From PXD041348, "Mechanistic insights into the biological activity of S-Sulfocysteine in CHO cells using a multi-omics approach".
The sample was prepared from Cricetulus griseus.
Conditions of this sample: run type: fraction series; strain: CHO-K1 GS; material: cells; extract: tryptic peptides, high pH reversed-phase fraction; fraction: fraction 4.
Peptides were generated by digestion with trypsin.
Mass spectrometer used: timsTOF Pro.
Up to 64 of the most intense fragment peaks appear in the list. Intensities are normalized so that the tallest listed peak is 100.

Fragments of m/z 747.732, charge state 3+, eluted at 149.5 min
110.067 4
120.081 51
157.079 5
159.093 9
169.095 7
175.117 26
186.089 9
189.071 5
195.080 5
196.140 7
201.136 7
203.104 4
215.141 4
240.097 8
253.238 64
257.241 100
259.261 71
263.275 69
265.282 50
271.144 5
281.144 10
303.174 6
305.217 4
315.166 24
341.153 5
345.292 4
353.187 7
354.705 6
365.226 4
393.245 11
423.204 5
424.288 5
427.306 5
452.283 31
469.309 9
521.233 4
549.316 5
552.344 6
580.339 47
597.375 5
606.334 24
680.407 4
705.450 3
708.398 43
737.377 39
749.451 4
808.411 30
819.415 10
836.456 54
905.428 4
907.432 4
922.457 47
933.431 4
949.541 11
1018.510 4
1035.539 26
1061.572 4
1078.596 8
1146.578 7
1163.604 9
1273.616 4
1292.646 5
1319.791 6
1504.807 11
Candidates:
* [TMTpro]-FQQQLEQLNAMGFINR | 99%
PTMs: a TMTpro tag on the N-terminus; Formula: C93[13C]7H158N26[15N]2O28S; Theoretical neutral mass: 2240.1697 Da; Matched intensity: 47%; Cleavages seen: 13 of 15; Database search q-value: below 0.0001
Matched peaks: immonium F at 120.081, y1 at 175.117, int(NA) at 186.089, int(MG) at 189.071, a1 at 424.288, b1 at 452.283, y4 at 549.316, a2 at 552.344, b2 at 580.339, y5 at 606.334, a3 at 680.407, b3 at 708.398, y6 at 737.377, y7 at 808.411, b4 at 836.456, y8-NH3 at 905.428, y8 at 922.457, b5 at 949.541, y9-NH3 at 1018.510, y9 at 1035.539, b6 at 1078.596, y10-NH3 at 1146.578, y10 at 1163.604, y11 at 1292.646, b10 at 1504.807